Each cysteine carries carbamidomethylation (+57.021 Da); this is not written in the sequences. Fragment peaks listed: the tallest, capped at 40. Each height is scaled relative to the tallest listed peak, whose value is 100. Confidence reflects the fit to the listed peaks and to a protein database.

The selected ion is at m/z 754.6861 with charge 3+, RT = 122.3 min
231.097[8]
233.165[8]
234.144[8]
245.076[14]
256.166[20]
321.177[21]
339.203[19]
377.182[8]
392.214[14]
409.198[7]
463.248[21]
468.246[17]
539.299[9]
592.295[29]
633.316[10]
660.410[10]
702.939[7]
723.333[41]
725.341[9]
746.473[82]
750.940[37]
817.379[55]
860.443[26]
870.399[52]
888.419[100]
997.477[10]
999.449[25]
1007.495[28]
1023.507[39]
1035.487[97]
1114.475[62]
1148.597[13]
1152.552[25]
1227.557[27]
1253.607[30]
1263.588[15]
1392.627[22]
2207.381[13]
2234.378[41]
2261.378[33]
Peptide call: VRGPEYDAFLDEFMEAASSK, 0.99
Mods: none; Chemical formula: C100H148N24O34S; Monoisotopic mass: 2261.0310 Da; Share of listed intensity explained: 58%; Bond coverage: 13 of 19; Species: Rattus norvegicus; Measured neutral mass: 2261.036 Da
Ion assignments:
- 234.144: y2
- 321.177: y3
- 392.214: y4
- 463.248: y5
- 592.295: y6
- 723.333: y7
- 870.399: y8
- 999.449: y9
- 1114.475: y10
- 1227.557: y11
- 539.299: b5
- 817.379: b7
- 409.198: b7++
- 888.419: b8
- 1035.487: b9
- 1263.588: b11
- 1392.627: b12
- 1007.495: a9
- 245.076: internal-DE

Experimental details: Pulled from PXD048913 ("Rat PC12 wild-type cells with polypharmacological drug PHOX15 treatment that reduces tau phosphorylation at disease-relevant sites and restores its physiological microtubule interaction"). This sample is of Rattus norvegicus origin. Digestion: trypsin. The mass spectrometer was Q Exactive.